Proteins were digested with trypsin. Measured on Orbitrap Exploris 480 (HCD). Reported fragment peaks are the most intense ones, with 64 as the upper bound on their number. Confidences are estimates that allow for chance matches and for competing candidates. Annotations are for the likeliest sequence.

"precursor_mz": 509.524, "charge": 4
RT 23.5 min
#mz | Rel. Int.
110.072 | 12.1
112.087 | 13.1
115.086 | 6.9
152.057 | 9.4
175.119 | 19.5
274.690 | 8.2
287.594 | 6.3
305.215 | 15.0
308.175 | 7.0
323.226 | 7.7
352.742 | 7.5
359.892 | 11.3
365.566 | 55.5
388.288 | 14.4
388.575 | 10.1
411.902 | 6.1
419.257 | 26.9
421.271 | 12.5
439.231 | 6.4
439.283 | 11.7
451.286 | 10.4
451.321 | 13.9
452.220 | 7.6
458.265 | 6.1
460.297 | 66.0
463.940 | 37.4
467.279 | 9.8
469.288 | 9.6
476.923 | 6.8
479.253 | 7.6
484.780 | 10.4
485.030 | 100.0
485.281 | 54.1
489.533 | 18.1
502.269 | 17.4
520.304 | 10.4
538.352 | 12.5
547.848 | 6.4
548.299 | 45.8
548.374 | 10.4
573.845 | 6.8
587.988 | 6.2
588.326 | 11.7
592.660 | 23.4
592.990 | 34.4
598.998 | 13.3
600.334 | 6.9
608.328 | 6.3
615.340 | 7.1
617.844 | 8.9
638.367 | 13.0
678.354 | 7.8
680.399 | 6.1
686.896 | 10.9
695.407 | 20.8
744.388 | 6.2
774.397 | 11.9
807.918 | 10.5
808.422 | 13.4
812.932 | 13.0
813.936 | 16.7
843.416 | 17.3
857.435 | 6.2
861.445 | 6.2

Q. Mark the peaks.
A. 485.03 = prec-H3PO4^4, 365.57 = y6^3, 485.28 = prec-H3PO4^4 isotope, 548.30 = b2, 419.26 = b1, 695.41 = y9-H3PO4^2, 843.42 = b5-H3PO4, 305.22 = tag ion, 451.32 = y1, 112.09 = R-NH3 immonium, 421.27 = y4^2, 110.07 = H immonium, 774.40 = b4, 520.30 = a2, 548.37 = y2, 274.69 = y2^2, 352.74 = y3^2, 547.85 = y6^2, 744.39 = y9^2

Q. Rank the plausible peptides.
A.
#1 [TMTpro]-NEPES[Phospho]PRHRPK[TMTpro] (firm)

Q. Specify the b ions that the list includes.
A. b1, b2 and b4.

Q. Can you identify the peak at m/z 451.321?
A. The peak at m/z 451.321 is assigned to y1, which represents the last residue (K), charge 1+.

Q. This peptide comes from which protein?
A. Pre-mRNA-splicing factor ATP-dependent RNA helicase PRP16 (DHX38, Q92620), residues 195 to 205.